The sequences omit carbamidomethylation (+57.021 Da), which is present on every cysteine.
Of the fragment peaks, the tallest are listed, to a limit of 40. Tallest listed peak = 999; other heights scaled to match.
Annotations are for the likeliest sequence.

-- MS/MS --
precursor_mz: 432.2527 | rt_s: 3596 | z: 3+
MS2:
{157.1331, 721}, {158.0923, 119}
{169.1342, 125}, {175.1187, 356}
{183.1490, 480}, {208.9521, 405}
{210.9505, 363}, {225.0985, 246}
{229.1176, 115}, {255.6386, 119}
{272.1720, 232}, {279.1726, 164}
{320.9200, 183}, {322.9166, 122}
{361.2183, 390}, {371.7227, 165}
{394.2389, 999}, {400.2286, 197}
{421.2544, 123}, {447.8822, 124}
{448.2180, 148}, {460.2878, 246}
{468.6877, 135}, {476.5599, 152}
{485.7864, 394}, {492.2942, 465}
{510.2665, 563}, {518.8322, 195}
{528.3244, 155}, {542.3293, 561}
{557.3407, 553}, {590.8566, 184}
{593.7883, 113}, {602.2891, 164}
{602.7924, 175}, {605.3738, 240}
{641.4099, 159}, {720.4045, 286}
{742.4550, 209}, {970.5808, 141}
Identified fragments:
  175.1187 y1 +R
  272.1720 y2 +P
  400.2286 y3 +Q
  528.3244 y4 +K
  641.4099 y5 +L
  742.4550 y6 +T
  485.7864 y8++ +DL
  542.3293 y9++ +I
  590.8566 y10++ +P
  394.2389 y10+++
  158.0923 y1-NH3
Peptide call: GGPIDLTLKQPR
Confidence: 0.99
PTMs: none | Molecular formula: C57H99N17O17 | Calculated monoisotopic mass: 1293.7405 Da | Bonds covered: 9 of 11 | Observed mass: 1293.736 Da | Stretches of unproven order: D5-L6

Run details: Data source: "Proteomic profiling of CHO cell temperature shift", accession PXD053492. Organism of origin: Cricetulus griseus. The proteins underwent trypsin digestion. Instrument: Orbitrap Eclipse, HCD.